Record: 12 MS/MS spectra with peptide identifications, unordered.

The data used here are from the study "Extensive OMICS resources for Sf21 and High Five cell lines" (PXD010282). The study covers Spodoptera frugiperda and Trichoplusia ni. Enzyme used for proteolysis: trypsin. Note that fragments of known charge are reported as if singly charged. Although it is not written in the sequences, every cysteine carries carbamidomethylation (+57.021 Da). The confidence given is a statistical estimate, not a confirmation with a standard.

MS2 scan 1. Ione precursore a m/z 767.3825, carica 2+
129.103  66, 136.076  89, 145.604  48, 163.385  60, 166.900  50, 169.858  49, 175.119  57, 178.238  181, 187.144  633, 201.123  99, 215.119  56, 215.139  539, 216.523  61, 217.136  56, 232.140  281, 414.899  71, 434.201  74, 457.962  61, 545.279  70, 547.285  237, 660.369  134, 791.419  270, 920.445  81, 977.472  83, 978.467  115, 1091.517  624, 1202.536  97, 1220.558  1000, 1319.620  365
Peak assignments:
175.119	y1
232.140	y2
434.201	y4
547.285	y5
660.369	y6
920.445	y8
977.472	y9
1091.517	y10
1220.558	y11
1319.620	y12
215.139	b2
187.144	a2
201.123	int LS
Call: TLVENGEMILSDGR (confident, 99%)

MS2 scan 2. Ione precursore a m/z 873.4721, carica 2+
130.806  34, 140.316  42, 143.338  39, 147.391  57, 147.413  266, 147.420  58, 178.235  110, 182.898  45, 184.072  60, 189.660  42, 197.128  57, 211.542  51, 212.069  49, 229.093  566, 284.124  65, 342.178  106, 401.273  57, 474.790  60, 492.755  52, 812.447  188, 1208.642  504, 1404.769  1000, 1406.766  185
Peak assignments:
812.447	y7
1208.642	y11
1404.769	y13
229.093	b2
342.178	b3
212.069	b2-17
197.128	int PV
284.124	int PDA
Call: NNIPVPDALPACLVPR (probable, 90%)

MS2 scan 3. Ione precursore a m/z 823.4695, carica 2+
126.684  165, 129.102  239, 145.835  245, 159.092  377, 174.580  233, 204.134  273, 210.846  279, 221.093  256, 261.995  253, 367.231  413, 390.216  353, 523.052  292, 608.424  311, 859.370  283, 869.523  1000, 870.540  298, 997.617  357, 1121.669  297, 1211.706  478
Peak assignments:
204.134	y2
390.216	y3
869.523	y8
997.617	y9
1211.706	y11
221.093	b2
129.102	y1-18
367.231	int PLGV
159.092	immonium W
Call: YGTIDVKPLGVIWGK (probable, 90%)

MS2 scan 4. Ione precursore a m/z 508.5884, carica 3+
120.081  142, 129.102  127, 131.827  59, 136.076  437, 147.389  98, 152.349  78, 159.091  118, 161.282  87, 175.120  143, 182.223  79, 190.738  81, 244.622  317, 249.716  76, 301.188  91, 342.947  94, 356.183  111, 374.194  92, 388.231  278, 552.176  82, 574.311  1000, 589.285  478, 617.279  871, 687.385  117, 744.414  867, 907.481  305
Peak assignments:
175.120	y1
388.231	y3
574.311	y4
744.414	y6
907.481	y7
374.194	b3
244.622	b4^2
617.279	b5
356.183	b3-18
589.285	a5
136.076	immonium Y
159.091	immonium W
Call: HVHNEYGLWNVR (confident, 99%)

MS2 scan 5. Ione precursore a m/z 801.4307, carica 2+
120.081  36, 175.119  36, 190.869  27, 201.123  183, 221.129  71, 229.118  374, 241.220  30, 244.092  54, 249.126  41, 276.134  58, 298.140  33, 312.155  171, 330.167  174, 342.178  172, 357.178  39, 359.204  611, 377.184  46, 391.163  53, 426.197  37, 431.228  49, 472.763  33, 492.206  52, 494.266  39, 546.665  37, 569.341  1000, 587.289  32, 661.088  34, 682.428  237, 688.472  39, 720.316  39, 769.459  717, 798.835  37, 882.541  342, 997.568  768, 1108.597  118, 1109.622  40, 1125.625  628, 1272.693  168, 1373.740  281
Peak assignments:
175.119	y1
359.204	y3
569.341	y5
682.428	y6
769.459	y7
882.541	y8
997.568	y9
1125.625	y10
1272.693	y11
1373.740	y12
229.118	b2
330.167	b3
720.316	b6
342.178	y3-17
1108.597	y10-17
312.155	b3-18
201.123	a2
244.092	int QD
276.134	int FQ
357.178	int QDL
377.184	int TFQ
391.163	int FQD
492.206	int TFQD
120.081	immonium F
Call: VETFQDLSLPIPSR (confident, 99%)

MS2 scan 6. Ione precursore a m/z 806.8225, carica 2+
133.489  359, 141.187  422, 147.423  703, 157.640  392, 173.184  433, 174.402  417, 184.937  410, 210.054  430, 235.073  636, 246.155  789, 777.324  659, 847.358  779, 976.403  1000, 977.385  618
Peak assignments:
246.155	y2
847.358	y8
976.403	y9
235.073	b2
Call: M(+15.99)SSSEVEADNDADAR (probable, 90%)

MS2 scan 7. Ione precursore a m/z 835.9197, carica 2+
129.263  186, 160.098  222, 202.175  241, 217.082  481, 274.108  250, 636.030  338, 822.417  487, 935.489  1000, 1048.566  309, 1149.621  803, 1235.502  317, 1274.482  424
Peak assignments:
822.417	y8
935.489	y9
1048.566	y10
1149.621	y11
217.082	b2
274.108	b3
Call: SEGTFTIIDTGIGMTK (probable, 90%)

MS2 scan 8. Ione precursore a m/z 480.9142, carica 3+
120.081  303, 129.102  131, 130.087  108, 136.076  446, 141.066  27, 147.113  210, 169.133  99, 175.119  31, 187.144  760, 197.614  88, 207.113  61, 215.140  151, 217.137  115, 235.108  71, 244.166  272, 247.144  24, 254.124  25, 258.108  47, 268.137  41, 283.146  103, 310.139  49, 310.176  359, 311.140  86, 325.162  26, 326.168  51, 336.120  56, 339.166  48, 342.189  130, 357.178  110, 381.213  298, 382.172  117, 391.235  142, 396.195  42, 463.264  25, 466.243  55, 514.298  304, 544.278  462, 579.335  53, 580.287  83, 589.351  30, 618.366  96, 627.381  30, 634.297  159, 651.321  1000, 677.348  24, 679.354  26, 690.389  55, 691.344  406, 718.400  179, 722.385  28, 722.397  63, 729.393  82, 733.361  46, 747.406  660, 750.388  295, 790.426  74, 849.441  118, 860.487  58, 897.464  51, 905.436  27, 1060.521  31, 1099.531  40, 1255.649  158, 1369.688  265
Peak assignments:
147.113	y1
310.176	y2
381.213	y3
544.278	y4
691.344	y5
905.436	y7
1255.649	y10
1369.688	y11
342.189	b3
651.321	b6
326.168	b6^2
750.388	b7
897.464	b8
1060.521	b9
129.102	y1-18
130.087	y1-17
325.162	b3-17
634.297	b6-17
733.361	b7-17
722.397	a7
207.113	int YA-28
235.108	int YA
247.144	int VF
283.146	int FY-28
310.139	int PPD
311.140	int FY
466.243	int RPPD
120.081	immonium F
136.076	immonium Y
Call: ANRPPDVFYAYK (confident, 99%)

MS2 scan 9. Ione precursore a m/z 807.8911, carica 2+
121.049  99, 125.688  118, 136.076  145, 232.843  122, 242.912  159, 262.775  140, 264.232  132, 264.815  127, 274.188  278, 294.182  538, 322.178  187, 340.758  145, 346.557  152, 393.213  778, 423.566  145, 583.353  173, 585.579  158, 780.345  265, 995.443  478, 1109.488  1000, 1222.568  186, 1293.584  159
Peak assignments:
274.188	y2
780.345	y6
995.443	y8
1109.488	y9
1222.568	y10
322.178	b3
393.213	b4
294.182	a3
Call: (-17.03)-QPIALNNTFEDDVR (probable, 90%)

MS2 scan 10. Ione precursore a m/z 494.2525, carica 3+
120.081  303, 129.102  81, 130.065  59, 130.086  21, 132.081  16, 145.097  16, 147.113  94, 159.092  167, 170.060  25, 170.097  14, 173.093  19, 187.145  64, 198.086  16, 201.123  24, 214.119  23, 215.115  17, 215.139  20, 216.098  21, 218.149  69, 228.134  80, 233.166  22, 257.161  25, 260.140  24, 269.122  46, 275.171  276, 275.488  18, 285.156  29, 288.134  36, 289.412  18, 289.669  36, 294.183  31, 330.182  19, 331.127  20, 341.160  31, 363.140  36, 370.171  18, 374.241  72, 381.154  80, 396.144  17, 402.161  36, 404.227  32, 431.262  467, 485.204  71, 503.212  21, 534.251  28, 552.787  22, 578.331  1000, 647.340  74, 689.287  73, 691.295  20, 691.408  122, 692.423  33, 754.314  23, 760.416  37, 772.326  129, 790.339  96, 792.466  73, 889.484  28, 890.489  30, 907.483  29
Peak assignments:
147.113	y1
218.149	y2
275.171	y3
374.241	y4
431.262	y5
578.331	y6
289.669	y6^2
691.408	y7
792.466	y8
907.483	y9
288.134	b2
689.287	b7
790.339	b8
129.102	y1-18
130.086	y1-17
201.123	y2-17
257.161	y3-18
889.484	y9-18
552.787	y12-18^2
341.160	b3-18
772.326	b8-18
260.140	a2
145.097	int TA-28
173.093	int TA
187.145	int TL-28
198.086	int AGS-18
214.119	int GVG
215.139	int TL
216.098	int AGS
228.134	int VGA
285.156	int GVGA
331.127	int GSAD
120.081	immonium F
159.092	immonium W
890.489	y9-18 13C
Call: WTAGSADTLFGVGAK (confident, 99%)

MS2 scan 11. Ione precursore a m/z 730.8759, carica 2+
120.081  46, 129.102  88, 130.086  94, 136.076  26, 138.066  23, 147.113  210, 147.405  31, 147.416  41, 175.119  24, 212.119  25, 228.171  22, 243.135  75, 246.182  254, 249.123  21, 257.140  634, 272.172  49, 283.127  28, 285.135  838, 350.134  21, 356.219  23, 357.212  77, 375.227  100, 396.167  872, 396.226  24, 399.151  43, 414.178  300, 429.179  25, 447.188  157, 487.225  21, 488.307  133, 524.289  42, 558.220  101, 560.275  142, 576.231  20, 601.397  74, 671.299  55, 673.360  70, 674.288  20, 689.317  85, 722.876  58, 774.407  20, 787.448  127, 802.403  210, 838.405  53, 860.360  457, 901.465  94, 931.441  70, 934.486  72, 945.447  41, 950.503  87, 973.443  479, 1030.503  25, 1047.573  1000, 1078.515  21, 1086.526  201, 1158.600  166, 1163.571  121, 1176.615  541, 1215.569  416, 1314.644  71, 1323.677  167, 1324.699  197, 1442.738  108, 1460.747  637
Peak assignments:
147.113	y1
246.182	y2
375.227	y3
488.307	y4
601.397	y5
787.448	y7
1047.573	y9
524.289	y9^2
1176.615	y10
1323.677	y11
285.135	b2
414.178	b3
674.288	b5
860.360	b7
973.443	b8
487.225	b8^2
1086.526	b9
1215.569	b10
1314.644	b11
129.102	y1-18
130.086	y1-17
228.171	y2-18
357.212	y3-18
1158.600	y10-18
396.167	b3-18
257.140	a2
945.447	a8
1460.747	p
243.135	int EI
350.134	int YGE
356.219	int EIL
447.188	int EPYG
560.275	int PYGEI
673.360	int PYGEIL
120.081	immonium F
136.076	immonium Y
Call: HFEPYGEILEVK (confident, 99%)

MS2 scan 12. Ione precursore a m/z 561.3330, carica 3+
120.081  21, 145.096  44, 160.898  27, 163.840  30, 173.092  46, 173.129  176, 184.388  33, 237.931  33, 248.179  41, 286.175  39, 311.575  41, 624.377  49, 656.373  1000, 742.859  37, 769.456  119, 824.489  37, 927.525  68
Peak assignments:
656.373	y6
769.456	y7
927.525	y9
173.092	b2
286.175	b3
624.377	b7-18
824.489	b9-18
145.096	a2
Call: TALATLALSALPAEIAR (probable, 90%)